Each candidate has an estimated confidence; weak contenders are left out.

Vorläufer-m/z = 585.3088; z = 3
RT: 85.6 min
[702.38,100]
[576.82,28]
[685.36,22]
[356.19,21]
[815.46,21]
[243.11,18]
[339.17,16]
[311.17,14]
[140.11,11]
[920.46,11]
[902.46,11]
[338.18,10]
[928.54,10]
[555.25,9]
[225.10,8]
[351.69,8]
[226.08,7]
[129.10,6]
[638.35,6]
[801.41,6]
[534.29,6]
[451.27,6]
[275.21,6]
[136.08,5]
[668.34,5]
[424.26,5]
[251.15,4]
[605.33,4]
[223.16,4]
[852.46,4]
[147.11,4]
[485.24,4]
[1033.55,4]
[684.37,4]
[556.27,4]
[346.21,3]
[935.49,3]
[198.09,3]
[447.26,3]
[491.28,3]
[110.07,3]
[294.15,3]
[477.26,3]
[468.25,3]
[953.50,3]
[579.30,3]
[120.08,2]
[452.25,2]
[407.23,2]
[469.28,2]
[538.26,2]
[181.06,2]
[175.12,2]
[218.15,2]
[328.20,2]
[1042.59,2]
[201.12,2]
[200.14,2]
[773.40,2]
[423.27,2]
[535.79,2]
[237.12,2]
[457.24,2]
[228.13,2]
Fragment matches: 147.11 (y1 +K), 275.21 (y2 +K), 491.28 (y4 +TD), 638.35 (y5 +F), 801.41 (y6 +Y), 902.46 (y7 +T), 555.25 (b5), 668.34 (b6 +L), 852.46 (b7 +K[Propionyl]), 953.50 (b8 +T), 477.26 (b8²⁺), 129.10 (y1-H2O), 684.37 (y11-H2O²⁺), 935.49 (b8-H2O), 468.25 (b8-H2O²⁺), 579.30 (p-H2O³⁺), 120.08 (F immonium), 136.08 (Y immonium)
Possible peptides:
* RPDADLK[Propionyl]TYFTDKK (fairly confident)
Explained intensity: 18% | Bonds covered: 8 of 13 | Organism: Homo sapiens | Observed mass: 1752.905 Da | Order not fixed by the main ion series: R1-D5, T11-D12

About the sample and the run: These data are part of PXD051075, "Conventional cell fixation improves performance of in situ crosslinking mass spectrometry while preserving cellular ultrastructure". The study's record names Escherichia coli and Homo sapiens. Recorded for this sample: strain: A549; material: cells; treatment: no fixation; dose: 1 mM labeling reagent; time: 30 min labeling; medium: Ham's F-12K with 10% FBS. Protease for the digest: trypsin. Peptides were fragmented with HCD and the spectra were recorded on Orbitrap Eclipse.